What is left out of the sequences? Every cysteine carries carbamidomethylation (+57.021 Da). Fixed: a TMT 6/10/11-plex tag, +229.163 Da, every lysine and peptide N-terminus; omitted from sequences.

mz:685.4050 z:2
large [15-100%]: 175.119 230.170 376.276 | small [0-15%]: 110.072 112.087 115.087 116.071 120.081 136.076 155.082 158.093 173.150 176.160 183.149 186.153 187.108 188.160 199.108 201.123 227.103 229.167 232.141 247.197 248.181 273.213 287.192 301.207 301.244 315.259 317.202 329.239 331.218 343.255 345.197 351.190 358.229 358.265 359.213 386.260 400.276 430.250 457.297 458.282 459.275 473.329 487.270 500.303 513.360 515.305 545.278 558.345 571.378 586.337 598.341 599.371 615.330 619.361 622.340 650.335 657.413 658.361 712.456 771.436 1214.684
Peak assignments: y1 +R = 175.119 | y2 +G = 232.141 | y7 = 771.436 | b1 +G = 287.192 | b2 +V = 386.260 | b4 +GG = 500.303 | b5 +V = 599.371 | b6 +L = 712.456 | y1-NH3 = 158.093 | a2 = 358.265 | a5 = 571.378 | immonium R-NH3 = 112.087 | tag ion = 230.170
Plausible peptides:
#1 GVGGVLLSPEGR (very strong)
Modified residues: only the fixed ones; Precursor mass error: +1.9 ppm; Bond coverage: 7 of 11; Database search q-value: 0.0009; Order not shown by the fragments: L7-E10

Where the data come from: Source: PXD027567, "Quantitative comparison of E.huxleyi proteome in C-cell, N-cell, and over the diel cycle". Source organism: Emiliania huxleyi. The protein sample was treated with trypsin for digestion. Tandem mass spectra were obtained on Q Exactive HF by means of HCD fragmentation.